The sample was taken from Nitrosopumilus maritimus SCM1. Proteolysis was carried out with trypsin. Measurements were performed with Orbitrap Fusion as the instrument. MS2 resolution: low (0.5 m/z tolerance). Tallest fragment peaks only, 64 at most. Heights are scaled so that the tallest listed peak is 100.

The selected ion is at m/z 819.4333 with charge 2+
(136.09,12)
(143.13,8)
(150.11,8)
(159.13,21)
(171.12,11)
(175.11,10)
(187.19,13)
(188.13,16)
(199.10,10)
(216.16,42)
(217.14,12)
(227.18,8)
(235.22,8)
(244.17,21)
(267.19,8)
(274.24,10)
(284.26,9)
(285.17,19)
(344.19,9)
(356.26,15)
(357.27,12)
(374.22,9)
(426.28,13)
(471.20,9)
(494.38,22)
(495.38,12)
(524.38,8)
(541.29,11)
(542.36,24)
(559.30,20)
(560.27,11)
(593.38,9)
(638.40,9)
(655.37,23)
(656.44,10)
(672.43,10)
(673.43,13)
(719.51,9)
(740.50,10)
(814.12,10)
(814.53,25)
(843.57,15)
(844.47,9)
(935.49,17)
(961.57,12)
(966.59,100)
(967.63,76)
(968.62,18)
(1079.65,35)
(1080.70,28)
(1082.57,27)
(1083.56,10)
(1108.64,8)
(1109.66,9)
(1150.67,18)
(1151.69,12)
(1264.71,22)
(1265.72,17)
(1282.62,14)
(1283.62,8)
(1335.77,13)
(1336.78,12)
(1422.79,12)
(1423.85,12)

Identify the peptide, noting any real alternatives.
NTSANALPEFVSLFK [0.99]

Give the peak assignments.
- 966.59: y8
- 967.63: y8 isotope
- 216.16: b2
- 1079.65: y9
- 1080.70: y9 isotope
- 542.36: b6-NH3
- 655.37: b7-NH3
- 1264.71: y11
- 494.38: y4
- 559.30: b6
- 285.17: b3-H2O
- 1150.67: y10
- 1265.72: y11 isotope
- 188.13: a2
- 356.26: b4-H2O
- 1335.77: y12
- 1422.79: y13
- 1151.69: y10 isotope
- 1336.78: y12 isotope
- 1423.85: y13 isotope
- 541.29: b6-H2O
- 199.10: b2-NH3
- 656.44: b7-NH3 isotope
- 672.43: b7
- 740.50: y6
- 374.22: b4
- 471.20: b5-NH3
- 593.38: y5